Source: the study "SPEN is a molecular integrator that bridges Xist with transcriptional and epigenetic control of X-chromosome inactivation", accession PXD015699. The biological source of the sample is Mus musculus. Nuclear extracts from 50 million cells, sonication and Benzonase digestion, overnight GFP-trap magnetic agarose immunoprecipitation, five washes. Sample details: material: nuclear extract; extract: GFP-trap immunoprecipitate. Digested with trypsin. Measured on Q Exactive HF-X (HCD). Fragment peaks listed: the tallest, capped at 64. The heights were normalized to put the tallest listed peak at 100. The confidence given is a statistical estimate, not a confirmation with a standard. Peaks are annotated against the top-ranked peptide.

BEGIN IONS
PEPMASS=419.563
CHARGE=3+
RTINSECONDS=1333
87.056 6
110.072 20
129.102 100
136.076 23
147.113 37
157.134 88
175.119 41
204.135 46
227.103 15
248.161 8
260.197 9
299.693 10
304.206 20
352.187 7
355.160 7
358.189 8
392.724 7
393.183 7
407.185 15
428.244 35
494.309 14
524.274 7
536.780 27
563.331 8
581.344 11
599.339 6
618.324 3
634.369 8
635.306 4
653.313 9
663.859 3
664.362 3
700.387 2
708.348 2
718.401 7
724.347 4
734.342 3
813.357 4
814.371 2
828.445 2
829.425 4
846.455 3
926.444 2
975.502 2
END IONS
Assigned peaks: 147.113 (y1) | 260.197 (y2) | 494.309 (y4) | 581.344 (y5) | 718.401 (y6) | 846.455 (y7) | 975.502 (y8) | 536.780 (y9^2) | 358.189 (y9^3) | 129.102 (y1-H2O) | 563.331 (y5-H2O) | 700.387 (y6-H2O) | 828.445 (y7-H2O) | 829.425 (y7-NH3) | 157.134 (a2) | 355.160 (PEQ internal) | 110.072 (immonium H)
Ranked matches:
1. AIPEQHSPHLK (0.99)
Molecular formula: C56H89N17O16 | Explained intensity: 54% | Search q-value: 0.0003 | Source protein: Nuclear receptor corepressor 2 (Ncor2, Q9WU42) | Protein's organism: Mus musculus | Observed mass: 1255.667 Da | Residues the ladder does not order: A1-I2, P8-H9